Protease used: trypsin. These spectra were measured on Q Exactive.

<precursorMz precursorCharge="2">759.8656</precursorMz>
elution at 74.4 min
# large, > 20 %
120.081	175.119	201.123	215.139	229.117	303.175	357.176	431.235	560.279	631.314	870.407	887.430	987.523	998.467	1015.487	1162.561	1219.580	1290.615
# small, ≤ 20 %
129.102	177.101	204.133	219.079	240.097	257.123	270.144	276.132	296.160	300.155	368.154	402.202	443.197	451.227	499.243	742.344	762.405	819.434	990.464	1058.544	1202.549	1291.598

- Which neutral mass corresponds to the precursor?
  1517.717 Da. Working: subtract the proton mass 1.00728 from the m/z, then multiply by 2.

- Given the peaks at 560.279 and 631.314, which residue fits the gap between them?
  The residue mass of alanine (A) is 71.037, which matches the gap of 71.035.

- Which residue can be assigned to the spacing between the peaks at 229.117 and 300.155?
  The separation is 71.038, consistent with alanine (A) at residue mass 71.037.

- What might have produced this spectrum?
  DLAGFQQQAEQGAR
P(correct): 99%
Other contenders: n/a

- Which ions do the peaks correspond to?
  Imm-F = 120.081, y1 = 175.119, a2 = 201.123, b2 = 229.117, internal QQ = 257.123, internal FQ = 276.132, b3 = 300.155, y3 = 303.175, b4 = 357.176, y4 = 431.235, y9-H2O²⁺ = 499.243, y5 = 560.279, y6 = 631.314, b7-H2O = 742.344, b8-H2O = 870.407, y8 = 887.430, y9-NH3 = 998.467, y9 = 1015.487, y10 = 1162.561, y11-NH3 = 1202.549, y11 = 1219.580, y12 = 1290.615

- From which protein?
  Citramalyl-CoA lyase, mitochondrial (MEDL_57689, A0A8S3US95), residues 348 to 361.

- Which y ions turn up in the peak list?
  y1, y3, y4, y5, y6, y8, y9, y10, y11 and y12.

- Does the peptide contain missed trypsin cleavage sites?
  Missed cleavages: none.

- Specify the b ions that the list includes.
  b2, b3 and b4.